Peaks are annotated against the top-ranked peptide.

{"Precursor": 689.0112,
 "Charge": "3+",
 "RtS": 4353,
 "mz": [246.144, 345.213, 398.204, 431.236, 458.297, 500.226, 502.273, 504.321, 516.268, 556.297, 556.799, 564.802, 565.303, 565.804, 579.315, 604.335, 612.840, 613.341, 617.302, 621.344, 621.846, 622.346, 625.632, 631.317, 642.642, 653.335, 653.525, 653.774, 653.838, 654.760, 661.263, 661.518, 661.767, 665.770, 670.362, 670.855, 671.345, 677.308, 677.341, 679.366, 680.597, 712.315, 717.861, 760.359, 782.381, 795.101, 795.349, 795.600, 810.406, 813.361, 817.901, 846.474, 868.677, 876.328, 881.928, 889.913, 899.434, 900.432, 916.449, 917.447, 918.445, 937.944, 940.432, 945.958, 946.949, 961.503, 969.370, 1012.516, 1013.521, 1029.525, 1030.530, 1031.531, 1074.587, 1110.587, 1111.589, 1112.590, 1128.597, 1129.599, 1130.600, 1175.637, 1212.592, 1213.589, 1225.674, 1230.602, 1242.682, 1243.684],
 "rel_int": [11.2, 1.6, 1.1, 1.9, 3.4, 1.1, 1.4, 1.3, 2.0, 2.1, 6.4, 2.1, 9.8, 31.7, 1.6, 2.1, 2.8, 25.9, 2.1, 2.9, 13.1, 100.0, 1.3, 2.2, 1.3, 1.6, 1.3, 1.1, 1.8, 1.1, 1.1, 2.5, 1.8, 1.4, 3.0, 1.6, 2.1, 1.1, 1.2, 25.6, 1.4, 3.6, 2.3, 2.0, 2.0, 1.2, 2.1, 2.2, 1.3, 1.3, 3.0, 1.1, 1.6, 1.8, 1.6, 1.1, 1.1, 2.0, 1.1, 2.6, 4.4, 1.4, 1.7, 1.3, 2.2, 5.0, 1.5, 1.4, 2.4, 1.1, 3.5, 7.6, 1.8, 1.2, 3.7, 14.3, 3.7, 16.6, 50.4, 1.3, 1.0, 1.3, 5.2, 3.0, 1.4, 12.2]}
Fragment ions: 431.236 y3 +QQR | 502.273 y4 +A | 631.317 y5 +E | 760.359 y6 +E | 916.449 b8 | 653.335 b11(2+) +YLL | 717.861 b12(2+) +E | 782.381 b13(2+) +E | 817.901 b14(2+) +A | 881.928 b15(2+) +Q | 945.958 b16(2+) +Q | 653.838 b11(2+) iso1
Potential peptides: {"EGIFPKDEYLLEEAQQR": 0.45}
Neutral mass: 2064.012 Da

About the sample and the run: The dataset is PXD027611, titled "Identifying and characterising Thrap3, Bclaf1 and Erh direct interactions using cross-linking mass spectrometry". Source species: Mus musculus. Experimental condition: strain: mouse embryonic stem cells; material: nuclear extract; treatment: DSSO cross-linking; extract: anti-ARID1A immunoprecipitation, high-pH reversed-phase fractionated. Digestion enzyme: trypsin. Instrument: Orbitrap Fusion Lumos; fragmentation: CID.